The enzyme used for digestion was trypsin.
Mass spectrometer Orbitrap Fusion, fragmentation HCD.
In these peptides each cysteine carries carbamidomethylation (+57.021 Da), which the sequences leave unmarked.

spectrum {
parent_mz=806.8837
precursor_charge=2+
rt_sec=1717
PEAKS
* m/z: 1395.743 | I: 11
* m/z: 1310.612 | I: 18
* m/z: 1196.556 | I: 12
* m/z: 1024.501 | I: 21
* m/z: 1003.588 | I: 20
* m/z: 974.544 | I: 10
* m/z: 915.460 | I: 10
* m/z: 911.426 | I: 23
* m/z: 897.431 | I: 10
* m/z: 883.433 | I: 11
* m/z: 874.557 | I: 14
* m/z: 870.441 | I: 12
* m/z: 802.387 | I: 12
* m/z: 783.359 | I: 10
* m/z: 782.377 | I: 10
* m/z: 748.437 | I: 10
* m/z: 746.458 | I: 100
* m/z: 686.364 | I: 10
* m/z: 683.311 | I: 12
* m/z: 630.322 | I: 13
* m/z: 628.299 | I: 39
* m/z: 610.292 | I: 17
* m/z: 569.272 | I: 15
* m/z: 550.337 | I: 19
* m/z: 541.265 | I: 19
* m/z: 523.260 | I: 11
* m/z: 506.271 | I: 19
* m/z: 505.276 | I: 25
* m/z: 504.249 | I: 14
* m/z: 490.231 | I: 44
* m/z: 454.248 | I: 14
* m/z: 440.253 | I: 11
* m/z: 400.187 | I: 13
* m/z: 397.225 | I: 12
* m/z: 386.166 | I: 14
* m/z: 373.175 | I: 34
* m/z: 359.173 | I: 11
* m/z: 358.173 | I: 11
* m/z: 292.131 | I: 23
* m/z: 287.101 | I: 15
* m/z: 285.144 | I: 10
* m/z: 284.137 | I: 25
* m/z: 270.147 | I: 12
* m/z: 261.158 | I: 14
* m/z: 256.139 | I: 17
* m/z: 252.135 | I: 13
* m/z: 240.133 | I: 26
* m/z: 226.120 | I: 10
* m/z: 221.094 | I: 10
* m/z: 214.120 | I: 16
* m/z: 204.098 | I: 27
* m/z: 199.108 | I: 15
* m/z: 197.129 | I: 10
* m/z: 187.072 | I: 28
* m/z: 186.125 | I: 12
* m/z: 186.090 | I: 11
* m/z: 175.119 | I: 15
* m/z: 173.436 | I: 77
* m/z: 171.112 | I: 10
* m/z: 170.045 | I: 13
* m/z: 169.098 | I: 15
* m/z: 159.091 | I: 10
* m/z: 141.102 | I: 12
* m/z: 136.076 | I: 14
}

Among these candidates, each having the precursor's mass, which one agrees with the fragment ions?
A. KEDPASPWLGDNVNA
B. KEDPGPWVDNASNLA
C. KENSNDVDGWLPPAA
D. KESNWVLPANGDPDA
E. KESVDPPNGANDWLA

Selected: A, KEDPASPWLGDNVNA.

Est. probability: 99%
Peak assignments: Imm-W = 159.091, y2-17 = 187.072, y2 = 204.098, b2-18 = 240.133, internal GDN = 287.101, b3 = 373.175, internal GDNV = 386.166, internal PWL = 397.225, y4-17 = 400.187, internal PWLG = 454.248, b9-17(2+) = 504.249, b5-18 = 523.260, b5 = 541.265, internal PWLGD = 569.272, b6-18 = 610.292, b6 = 628.299, a8 = 883.433, b8 = 911.426, b9 = 1024.501, b11 = 1196.556, b12 = 1310.612